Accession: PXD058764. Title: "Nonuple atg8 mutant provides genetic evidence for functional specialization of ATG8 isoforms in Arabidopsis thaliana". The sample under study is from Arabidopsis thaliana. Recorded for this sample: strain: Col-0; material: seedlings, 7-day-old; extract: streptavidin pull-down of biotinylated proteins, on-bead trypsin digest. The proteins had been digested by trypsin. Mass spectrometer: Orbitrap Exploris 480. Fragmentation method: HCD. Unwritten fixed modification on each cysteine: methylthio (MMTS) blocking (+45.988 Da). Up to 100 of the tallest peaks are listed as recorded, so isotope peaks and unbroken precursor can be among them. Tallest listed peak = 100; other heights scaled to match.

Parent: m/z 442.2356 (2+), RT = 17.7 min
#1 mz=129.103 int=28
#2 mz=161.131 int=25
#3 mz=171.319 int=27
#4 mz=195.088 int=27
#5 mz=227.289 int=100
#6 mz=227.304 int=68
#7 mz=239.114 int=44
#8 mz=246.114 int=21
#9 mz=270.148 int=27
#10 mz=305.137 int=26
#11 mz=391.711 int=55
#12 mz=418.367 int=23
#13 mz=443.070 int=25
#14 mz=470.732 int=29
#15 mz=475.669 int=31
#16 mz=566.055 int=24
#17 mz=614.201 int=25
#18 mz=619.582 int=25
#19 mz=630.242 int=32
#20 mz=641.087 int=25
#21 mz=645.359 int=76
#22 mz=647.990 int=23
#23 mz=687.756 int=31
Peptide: THGAQIEK - 90%
Monoisotopic mass: 882.4559 Da
Precursor error: +0.8 ppm
Matched intensity: 25%
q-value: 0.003
Observed mass: 882.457 Da
Interpreted peaks: 129.103 = y1-H2O, 239.114 = b2, 391.711 = y7++, 645.359 = y6